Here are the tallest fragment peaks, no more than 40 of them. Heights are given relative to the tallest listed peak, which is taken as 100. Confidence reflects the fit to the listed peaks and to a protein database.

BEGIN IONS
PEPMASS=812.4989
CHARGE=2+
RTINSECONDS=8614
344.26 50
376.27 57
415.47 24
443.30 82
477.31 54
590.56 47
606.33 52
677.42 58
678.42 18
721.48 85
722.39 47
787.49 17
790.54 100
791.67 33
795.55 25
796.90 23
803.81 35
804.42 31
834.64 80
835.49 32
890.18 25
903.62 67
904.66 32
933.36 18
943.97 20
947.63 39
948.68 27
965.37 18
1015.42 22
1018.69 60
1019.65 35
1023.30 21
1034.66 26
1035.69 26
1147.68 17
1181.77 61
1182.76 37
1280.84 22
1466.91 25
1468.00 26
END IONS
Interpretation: [TMT6plex]-NVYAIIMLTK[TMT6plex]
Chance of being right: 0.99
Could also be: n/a
Modifications: a TMT 6/10/11-plex tag on the N-terminus and a TMT 6/10/11-plex tag on K10; Chemical formula: C70[13C]8H132N14[15N]2O18S; Calculated monoisotopic mass: 1622.9835 Da; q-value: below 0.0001; Precursor neutral mass: 1622.983 Da; Stretches of unproven order: none
Fragment ions: b1 at 344.26 | y1 at 376.27 | a2 at 415.47 | b2 at 443.30 | y2 at 477.31 | y3 at 590.56 | b3 at 606.33 | b4 at 677.42 | b4 M+1 at 678.42 | y4 at 721.48 | y4 M+1 at 722.39 | b5 at 790.54 | b5 M+1 at 791.67 | precursor-18^2 at 803.81 | y5 at 834.64 | y5 M+1 at 835.49 | b6 at 903.62 | b6 M+1 at 904.66 | y6 at 947.63 | y6 M+1 at 948.68 | y7 at 1018.69 | y7 M+1 at 1019.65 | b7 at 1034.66 | b8 at 1147.68 | y8 at 1181.77 | y8 M+1 at 1182.76 | y9 at 1280.84

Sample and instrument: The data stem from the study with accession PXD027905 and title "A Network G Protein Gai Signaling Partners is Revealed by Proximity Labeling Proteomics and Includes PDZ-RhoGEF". The sample was obtained from Homo sapiens. Protein digestion was performed with trypsin. Measured on Orbitrap Fusion (CID). Expect fragment mass errors of up to 0.5 m/z.